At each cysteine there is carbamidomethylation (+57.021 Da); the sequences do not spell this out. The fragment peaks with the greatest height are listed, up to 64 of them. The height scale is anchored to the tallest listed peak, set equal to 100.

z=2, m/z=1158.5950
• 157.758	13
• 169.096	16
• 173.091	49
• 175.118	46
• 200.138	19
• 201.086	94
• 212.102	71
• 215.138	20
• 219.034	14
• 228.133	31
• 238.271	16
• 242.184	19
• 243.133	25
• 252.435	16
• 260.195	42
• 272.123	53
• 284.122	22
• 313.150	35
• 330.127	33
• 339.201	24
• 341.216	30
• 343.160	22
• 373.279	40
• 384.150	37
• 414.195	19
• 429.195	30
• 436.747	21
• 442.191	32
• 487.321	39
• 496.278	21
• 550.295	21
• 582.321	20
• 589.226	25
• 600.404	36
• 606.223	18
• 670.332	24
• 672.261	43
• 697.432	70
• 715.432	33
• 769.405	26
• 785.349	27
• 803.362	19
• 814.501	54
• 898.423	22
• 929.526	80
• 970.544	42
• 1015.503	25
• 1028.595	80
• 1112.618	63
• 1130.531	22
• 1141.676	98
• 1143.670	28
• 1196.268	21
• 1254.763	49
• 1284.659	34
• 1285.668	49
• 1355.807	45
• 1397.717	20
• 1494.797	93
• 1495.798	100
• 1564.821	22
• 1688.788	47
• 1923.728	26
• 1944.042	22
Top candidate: AEATPNTEM(ox)TLIVDVDLNLLK (0.99)
Modifications: oxidation on M9
Molecular formula: C100H170N24O36S
Calculated monoisotopic mass: 2315.1930 Da
Matched intensity: 45%
Backbone bonds with an ion: 14 of 20
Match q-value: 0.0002
From protein: Nitrilase/cyanide hydratase and apolipoprotein N-acyltransferase (Fjoh_0869, A5FLL0)
Location: 477-497
Measured neutral mass: 2315.175 Da
Peak identities:
  173.091 a2
  201.086 b2
  242.184 y2-H2O
  260.195 y2
  272.123 b3
  313.150 TPN internal
  330.127 DVD internal
  341.216 LNL internal
  343.160 DLN internal
  373.279 y3
  414.195 TPNT internal
  429.195 VDVD internal
  442.191 PNTE internal
  487.321 y4
  589.226 PNTEM(ox) internal
  600.404 y5
  715.432 y6
  814.501 y7
  929.526 y8
  1028.595 y9
  1141.676 y10
  1254.763 y11
  1355.807 y12
  1944.042 y17

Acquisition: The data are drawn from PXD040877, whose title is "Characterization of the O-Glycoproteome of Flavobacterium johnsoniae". The sample was prepared from Flavobacterium johnsoniae UW101. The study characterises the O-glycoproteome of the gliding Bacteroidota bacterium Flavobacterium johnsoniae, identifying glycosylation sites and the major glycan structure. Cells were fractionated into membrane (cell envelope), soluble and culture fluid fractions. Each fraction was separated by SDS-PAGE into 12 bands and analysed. Protein digestion was performed with trypsin. Mass spectrometer used: Orbitrap Fusion Lumos.